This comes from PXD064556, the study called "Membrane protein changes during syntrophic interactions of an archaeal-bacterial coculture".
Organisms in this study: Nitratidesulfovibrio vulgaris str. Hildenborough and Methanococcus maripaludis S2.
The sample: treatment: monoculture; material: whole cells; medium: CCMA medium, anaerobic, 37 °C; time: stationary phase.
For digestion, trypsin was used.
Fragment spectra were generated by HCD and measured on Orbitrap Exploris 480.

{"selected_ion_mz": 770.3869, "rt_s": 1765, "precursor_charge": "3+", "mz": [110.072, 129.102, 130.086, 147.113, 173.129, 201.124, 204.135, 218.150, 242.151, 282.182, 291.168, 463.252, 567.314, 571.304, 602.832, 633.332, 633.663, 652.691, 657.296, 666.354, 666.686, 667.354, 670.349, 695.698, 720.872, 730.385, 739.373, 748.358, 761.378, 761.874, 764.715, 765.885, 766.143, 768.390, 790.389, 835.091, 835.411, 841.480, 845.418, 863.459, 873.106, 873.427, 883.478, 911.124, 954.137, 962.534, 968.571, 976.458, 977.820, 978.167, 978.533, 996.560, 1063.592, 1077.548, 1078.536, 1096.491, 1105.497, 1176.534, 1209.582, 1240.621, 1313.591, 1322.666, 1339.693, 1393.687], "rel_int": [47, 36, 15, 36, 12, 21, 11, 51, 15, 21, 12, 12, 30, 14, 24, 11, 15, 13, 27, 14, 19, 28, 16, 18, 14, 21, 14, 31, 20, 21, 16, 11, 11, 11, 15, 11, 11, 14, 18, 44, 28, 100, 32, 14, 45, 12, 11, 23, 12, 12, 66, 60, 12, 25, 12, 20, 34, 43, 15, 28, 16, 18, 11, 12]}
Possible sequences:
1. RVQNNSAILHAEMDALENAGR | strong
Chemical formula: C94H157N33O33S
Precursor mass error: +2.0 ppm
Share of listed intensity explained: 33%
Cleavages seen: 7 of 20
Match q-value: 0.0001
Labelled peaks:
m/z 996.560: b(9)
m/z 110.072: immonium H
m/z 1176.534: y(11)
m/z 1105.497: y(10)
m/z 883.478: b(8)
m/z 567.314: b(10)(2+)
m/z 667.354: b(12)(2+)
m/z 657.296: y(12)(2+)
m/z 602.832: b(11)(2+)
m/z 976.458: y(9)
m/z 761.874: y(14)-17(2+)
m/z 730.385: y(7)
m/z 761.378: y(14)-18(2+)
m/z 845.418: y(8)
m/z 764.715: precursor-17(3+)
m/z 1313.591: y(12)
m/z 790.389: b(14)(2+)
m/z 968.571: a(9)